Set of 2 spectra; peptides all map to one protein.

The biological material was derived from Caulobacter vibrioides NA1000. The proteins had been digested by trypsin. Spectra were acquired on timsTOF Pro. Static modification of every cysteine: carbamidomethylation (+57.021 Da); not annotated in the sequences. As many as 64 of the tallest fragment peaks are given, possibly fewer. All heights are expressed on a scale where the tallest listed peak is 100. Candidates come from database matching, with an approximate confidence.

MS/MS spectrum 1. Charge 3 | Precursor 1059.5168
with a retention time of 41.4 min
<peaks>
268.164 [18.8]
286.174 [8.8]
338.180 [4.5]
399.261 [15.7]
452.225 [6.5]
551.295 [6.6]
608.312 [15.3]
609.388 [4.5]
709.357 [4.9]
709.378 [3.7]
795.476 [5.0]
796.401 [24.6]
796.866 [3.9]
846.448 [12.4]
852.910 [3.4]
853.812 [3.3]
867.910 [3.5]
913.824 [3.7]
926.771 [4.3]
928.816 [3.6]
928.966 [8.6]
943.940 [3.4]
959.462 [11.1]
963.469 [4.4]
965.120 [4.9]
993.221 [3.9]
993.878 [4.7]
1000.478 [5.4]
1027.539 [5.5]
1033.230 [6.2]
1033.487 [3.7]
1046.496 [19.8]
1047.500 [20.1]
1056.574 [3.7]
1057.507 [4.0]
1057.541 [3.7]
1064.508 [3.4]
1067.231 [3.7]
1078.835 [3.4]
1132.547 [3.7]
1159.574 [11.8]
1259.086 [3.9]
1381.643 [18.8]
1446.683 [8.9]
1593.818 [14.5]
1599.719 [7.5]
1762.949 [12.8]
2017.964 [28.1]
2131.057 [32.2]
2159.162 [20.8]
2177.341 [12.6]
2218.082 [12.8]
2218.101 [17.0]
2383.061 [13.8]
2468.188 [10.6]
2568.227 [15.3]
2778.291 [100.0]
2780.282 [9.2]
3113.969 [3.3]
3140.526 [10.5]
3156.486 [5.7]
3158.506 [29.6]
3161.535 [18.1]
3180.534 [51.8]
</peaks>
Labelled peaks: 2778.291 -> y24, 2131.057 -> b19, 2017.964 -> b18, 796.401 -> y7, 1047.500 -> y9 iso1, 1046.496 -> y9, 268.164 -> b3-H2O, 399.261 -> b4, 608.312 -> y5, 2383.061 -> y20, 2218.082 -> b20, 1159.574 -> y10, 959.462 -> y8, 2468.188 -> b22, 286.174 -> b3, 1599.719 -> y13, 551.295 -> y4, 452.225 -> y3, 1000.478 -> b18-H2O++, 709.357 -> y6, 338.180 -> y2, 609.388 -> b6, 1057.507 -> b19-NH3++
Candidate peptides:
1. VSVLPLGQPGHVDYDYNYLSYSTGVNYR: 99%

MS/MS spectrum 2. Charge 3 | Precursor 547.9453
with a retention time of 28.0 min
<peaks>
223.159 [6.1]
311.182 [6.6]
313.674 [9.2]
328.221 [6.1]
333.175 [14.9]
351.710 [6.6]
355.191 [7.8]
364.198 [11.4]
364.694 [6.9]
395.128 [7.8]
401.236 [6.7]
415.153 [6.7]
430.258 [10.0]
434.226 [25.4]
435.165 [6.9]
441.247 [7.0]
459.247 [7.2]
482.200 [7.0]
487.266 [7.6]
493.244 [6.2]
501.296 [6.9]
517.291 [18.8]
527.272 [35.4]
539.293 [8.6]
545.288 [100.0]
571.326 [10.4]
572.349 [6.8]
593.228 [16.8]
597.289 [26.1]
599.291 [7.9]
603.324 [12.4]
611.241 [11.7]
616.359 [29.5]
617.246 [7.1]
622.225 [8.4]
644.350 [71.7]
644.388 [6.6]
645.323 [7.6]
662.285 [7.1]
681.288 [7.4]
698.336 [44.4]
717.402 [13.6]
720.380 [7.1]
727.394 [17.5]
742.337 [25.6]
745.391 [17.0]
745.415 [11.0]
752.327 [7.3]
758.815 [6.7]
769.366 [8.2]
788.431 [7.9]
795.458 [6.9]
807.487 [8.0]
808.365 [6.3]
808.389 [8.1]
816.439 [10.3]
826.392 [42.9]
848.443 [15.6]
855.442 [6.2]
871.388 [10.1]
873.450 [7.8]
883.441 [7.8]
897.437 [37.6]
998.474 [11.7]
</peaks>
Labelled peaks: 545.288 -> b5, 644.350 -> b6, 698.336 -> y6, 826.392 -> y8, 897.437 -> y9, 527.272 -> b5-H2O, 616.359 -> a6, 597.289 -> y5, 434.226 -> y4, 517.291 -> a5, 727.394 -> b7-H2O, 745.391 -> b7, 333.175 -> y3, 717.402 -> a7, 998.474 -> y10, 364.198 -> b7-H2O++, 816.439 -> b8, 313.674 -> b6-H2O++, 769.366 -> y7, 808.389 -> y8-H2O, 873.450 -> b9, 364.694 -> b7-NH3++, 311.182 -> b3, 855.442 -> b9-H2O
Candidate peptides:
1. RGPFSVTAGATYTDAK: 99%

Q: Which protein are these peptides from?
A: TonB-dependent receptor (CCNA_03249, A0A0H3CBW4).

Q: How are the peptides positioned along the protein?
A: VSVLPLGQPGHVDYDYNYLSYSTGVNYR (570-597), RGPFSVTAGATYTDAK (704-719).

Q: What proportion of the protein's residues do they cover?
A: They cover 44 of 840 residues (5%).